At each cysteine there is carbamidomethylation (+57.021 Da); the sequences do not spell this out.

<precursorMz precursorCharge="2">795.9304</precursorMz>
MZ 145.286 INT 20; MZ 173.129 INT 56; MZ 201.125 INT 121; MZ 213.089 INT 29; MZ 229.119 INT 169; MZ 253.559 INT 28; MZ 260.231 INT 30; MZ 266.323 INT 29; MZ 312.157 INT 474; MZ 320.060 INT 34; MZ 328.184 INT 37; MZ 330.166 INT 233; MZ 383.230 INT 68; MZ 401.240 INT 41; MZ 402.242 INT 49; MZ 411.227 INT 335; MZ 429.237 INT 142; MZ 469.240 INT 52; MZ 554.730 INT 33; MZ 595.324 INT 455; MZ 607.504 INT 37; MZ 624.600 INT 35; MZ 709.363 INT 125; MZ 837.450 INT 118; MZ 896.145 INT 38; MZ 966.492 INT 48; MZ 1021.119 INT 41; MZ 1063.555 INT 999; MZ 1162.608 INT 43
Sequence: VETVVPEKNPPPER (confidence 0.99)
Mods: none | Calculated mass: 1589.8413 Da | Error: +3.1 ppm | Bonds covered: 8 of 13
Marked peaks:
MZ 145.286 INT 20 <?>; MZ 173.129 INT 56 <?>; MZ 201.125 INT 121 <a2>; MZ 213.089 INT 29 <?>; MZ 229.119 INT 169 <b2>; MZ 253.559 INT 28 <?>; MZ 260.231 INT 30 <?>; MZ 266.323 INT 29 <?>; MZ 312.157 INT 474 <b3-18>; MZ 320.060 INT 34 <?>; MZ 328.184 INT 37 <?>; MZ 330.166 INT 233 <b3>; MZ 383.230 INT 68 <?>; MZ 401.240 INT 41 <a4>; MZ 402.242 INT 49 <?>; MZ 411.227 INT 335 <b4-18>; MZ 429.237 INT 142 <b4>; MZ 469.240 INT 52 <PEKN internal>; MZ 554.730 INT 33 <?>; MZ 595.324 INT 455 <y5>; MZ 607.504 INT 37 <?>; MZ 624.600 INT 35 <?>; MZ 709.363 INT 125 <y6>; MZ 837.450 INT 118 <y7>; MZ 896.145 INT 38 <?>; MZ 966.492 INT 48 <y8>; MZ 1021.119 INT 41 <?>; MZ 1063.555 INT 999 <y9>; MZ 1162.608 INT 43 <y10>

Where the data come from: In terms of species, the sample is from Homo sapiens. The fragments were produced by HCD.